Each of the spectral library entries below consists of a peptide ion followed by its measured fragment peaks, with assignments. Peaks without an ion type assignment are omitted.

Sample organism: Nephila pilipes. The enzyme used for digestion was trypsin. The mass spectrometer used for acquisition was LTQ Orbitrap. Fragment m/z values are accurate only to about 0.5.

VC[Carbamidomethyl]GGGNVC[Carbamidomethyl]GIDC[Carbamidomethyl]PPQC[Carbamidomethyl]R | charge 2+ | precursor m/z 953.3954
BEGIN PEAKS
'1646.5','3' y15
'1361.4','9' y11
'1346.6','2' b13
'1262.6','35' y10
'1249.3','33' b12
'1244.5','10' y10-H2O
'1231.4','29' b12-H2O
'1102.5','21' y9
'1089.3','35' b11
'974.3','13' b10
'957.2','3' b10-NH3
'933.6','8' y7 isotope
'932.4','32' y7
'904.0','2' y16²⁺
'823.8','15' y15²⁺
'817.3','54' y6
'804.3','4' b8
'787.2','7' b8-NH3
'657.4','100' y5
'644.2','8' b7
'627.1','10' b7-NH3
'616.2','2' a7
'560.4','6' y4
'545.0','3' b6
'528.2','9' b6-NH3
'335.3','4' y2
END PEAKS
ID confidence: 0.99

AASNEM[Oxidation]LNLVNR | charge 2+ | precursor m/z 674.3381
BEGIN PEAKS
'1188.6','6' y10-NH3
'1173.4','8' b11
'1118.5','10' y9
'1059.3','40' b10
'1004.3','35' y8
'961.2','5' b9 isotope
'960.2','31' b9
'876.4','6' y7 isotope
'875.4','43' y7
'847.2','9' b8
'830.2','18' b8-NH3
'733.2','20' b7
'728.5','41' y6
'716.1','20' b7-NH3
'715.3','11' b7-H2O
'705.3','7' a7
'665.5','100' p-H2O²⁺
'616.5','5' y5 isotope
'615.5','62' y5
'603.1','96' y10²⁺ or b6-NH3
'559.9','12' y9²⁺
'501.3','36' y4
'388.4','63' y3
'289.2','65' y2
'272.2','18' y2-NH3
END PEAKS
ID confidence: 0.99

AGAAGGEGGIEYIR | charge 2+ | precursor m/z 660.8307
BEGIN PEAKS
'1146.8','4' b13
'1121.5','11' y11
'1050.5','83' y10
'1033.3','22' b12
'993.5','61' y9
'936.4','22' y8
'870.3','25' b11
'852.3','4' b11-H2O
'842.4','4' a11
'807.5','100' y7
'750.5','38' y6
'741.4','21' b10
'723.3','16' b10-H2O
'693.3','15' y5
'628.4','8' b9
'610.5','4' b9-H2O
'597.0','15' y12²⁺
'580.6','44' y4
'571.4','8' b8
'561.4','14' y11²⁺
'553.4','13' b8-H2O
'543.3','3' a8
'514.3','29' b7
'496.2','42' b7-H2O
'451.4','23' y3
'385.2','9' b6
'367.4','4' b6-H2O
'357.2','5' a6
'328.0','6' b5
'300.3','7' a5
'288.3','20' y2
END PEAKS
ID confidence: 0.99

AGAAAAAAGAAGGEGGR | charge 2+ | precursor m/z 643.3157
BEGIN PEAKS
'1111.4','4' b16
'1054.5','7' b15
'944.5','11' y12
'873.5','30' y11
'868.4','10' b13
'811.2','44' b12
'802.4','35' y10
'793.5','7' b12-H2O
'755.3','6' b11 isotope
'754.3','89' b11
'736.5','12' b11-H2O
'732.6','7' y9 isotope
'731.4','98' y9
'683.1','39' b10
'674.4','44' y8
'634.2','31' p-H2O²⁺
'612.4','23' b9
'604.2','3' y7 isotope
'603.3','43' y7
'594.4','13' b9-H2O
'579.5','4' y15²⁺
'555.1','50' b8
'537.3','20' b8-H2O
'532.4','100' y6
'514.3','3' y6-H2O
'484.2','26' b7
'475.4','39' y5
'466.3','5' b7-H2O
'418.2','6' y4
'413.1','13' b6
'342.3','5' b5
'289.2','10' y3
'232.1','3' y2
END PEAKS
ID confidence: 0.99

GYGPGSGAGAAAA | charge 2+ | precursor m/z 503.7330
BEGIN PEAKS
'917.3','31' b12
'846.4','38' b11
'775.4','54' b10
'729.4','22' y10
'647.2','31' b8
'575.1','18' y8
'557.2','13' y8-H2O
'519.1','41' b6
'494.7','100' p-H2O²⁺
'488.3','36' y7
'232.1','7' y3
'221.1','25' b2
END PEAKS
ID confidence: 0.99